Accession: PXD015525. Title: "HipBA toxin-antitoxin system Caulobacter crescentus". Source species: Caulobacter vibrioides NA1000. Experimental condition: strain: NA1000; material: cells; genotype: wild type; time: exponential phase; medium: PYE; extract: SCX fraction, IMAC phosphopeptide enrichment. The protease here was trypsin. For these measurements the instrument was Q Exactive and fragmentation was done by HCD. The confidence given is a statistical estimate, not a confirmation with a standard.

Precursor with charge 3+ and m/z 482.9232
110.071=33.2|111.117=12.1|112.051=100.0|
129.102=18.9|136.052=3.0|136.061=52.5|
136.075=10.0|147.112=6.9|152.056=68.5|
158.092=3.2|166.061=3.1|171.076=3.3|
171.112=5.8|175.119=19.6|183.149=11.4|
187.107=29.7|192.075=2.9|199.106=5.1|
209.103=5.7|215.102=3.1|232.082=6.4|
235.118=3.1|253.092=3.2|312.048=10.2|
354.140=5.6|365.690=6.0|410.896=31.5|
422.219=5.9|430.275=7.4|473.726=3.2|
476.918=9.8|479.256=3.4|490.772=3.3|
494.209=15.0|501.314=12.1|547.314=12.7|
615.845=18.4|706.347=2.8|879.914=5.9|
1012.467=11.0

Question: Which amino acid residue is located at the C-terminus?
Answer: R, that is, arginine.

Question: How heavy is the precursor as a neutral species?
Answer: Multiplying (m/z − 1.00728) by 3 gives a neutral mass of 1445.748 Da.

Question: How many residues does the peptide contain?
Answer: Number of residues: 13.

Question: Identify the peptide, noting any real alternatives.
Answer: TDHLRAHDAALAR
Probability: 99%

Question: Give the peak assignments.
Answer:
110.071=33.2 imm(H)|111.117=12.1 n/a|112.051=100.0 n/a|
129.102=18.9 n/a|136.052=3.0 n/a|136.061=52.5 n/a|
136.075=10.0 n/a|147.112=6.9 n/a|152.056=68.5 n/a|
158.092=3.2 y1-17|166.061=3.1 n/a|171.076=3.3 n/a|
171.112=5.8 n/a|175.119=19.6 y1|183.149=11.4 n/a|
187.107=29.7 n/a|192.075=2.9 n/a|199.106=5.1 n/a|
209.103=5.7 n/a|215.102=3.1 n/a|232.082=6.4 n/a|
235.118=3.1 n/a|253.092=3.2 n/a|312.048=10.2 n/a|
354.140=5.6 b3|365.690=6.0 n/a|410.896=31.5 y11^3|
422.219=5.9 n/a|430.275=7.4 y4|473.726=3.2 b8^2|
476.918=9.8 prec-18^3|479.256=3.4 n/a|490.772=3.3 y9^2|
494.209=15.0 n/a|501.314=12.1 y5|547.314=12.7 y10^2|
615.845=18.4 y11^2|706.347=2.8 n/a|879.914=5.9 n/a|
1012.467=11.0 n/a